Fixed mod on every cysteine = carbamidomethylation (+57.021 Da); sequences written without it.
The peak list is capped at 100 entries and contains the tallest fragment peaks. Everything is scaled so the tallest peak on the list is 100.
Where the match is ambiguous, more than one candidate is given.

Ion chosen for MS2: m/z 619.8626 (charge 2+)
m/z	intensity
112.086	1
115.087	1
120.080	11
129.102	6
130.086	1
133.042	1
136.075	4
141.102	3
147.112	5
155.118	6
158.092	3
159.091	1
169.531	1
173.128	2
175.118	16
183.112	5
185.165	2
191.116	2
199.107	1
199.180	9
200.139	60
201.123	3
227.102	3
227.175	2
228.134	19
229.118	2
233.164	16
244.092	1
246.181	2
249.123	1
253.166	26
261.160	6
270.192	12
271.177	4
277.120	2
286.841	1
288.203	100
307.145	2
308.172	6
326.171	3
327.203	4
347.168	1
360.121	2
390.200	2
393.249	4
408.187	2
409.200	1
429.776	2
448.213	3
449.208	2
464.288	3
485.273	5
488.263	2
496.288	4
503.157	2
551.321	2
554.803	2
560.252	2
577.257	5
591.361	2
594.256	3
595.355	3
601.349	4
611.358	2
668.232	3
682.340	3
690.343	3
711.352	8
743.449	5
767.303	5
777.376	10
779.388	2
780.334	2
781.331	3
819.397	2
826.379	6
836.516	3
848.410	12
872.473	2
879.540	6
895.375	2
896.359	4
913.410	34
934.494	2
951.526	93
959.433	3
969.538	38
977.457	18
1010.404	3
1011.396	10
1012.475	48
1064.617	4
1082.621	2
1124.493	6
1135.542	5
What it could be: {"LRPEVLQDLR": "99%"}
Calculated mass: 1237.7143 Da | Precursor error: -2.9 ppm | Cleavages seen: 6 of 9 | Source protein: Hippocalcin-like protein 1 (HPCAL1, P37235) | Protein positions: 8-17 | Precursor neutral mass: 1237.711 Da | Residues the ladder does not order: L1-R2, L6-D8
Interpreted peaks: imm. R-17 (112.086); y1-17 (158.092); y1 (175.118); internal PE-28 (199.107); internal EV-28 (201.123); internal PE (227.102); internal EV (229.118); internal QD (244.092); b2-17 (253.166); b2 (270.192); y2-17 (271.177); y2 (288.203); internal PEV (326.171); y8^2+ (485.273); b4 (496.288); y9-17^2+ (554.803); b5 (595.355); p-17^2+ (611.358); internal PEVLQD (682.340); y6 (743.449); y7 (872.473); b8-17 (934.494); b8 (951.526); y8 (969.538); b9 (1064.617)
Likely also present: NIVSDCSAFVK/2 at m/z 620.30, with y1 (147.112); b2 (228.134); y2 (246.181); b3 (327.203); y3 (393.249); y4 (464.288); y5 (551.321); y6 (711.352); y7 (826.379); y8 (913.410); y9 (1012.475)

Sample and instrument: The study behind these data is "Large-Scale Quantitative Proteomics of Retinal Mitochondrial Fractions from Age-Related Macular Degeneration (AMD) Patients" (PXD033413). This sample is of Homo sapiens origin. Experimental condition: material: retinal pigment epithelium, organelle-enriched fraction; clinical group: early AMD (Minnesota Grading System stage 2). The enzyme used for digestion was trypsin. Spectra from Orbitrap Fusion Lumos.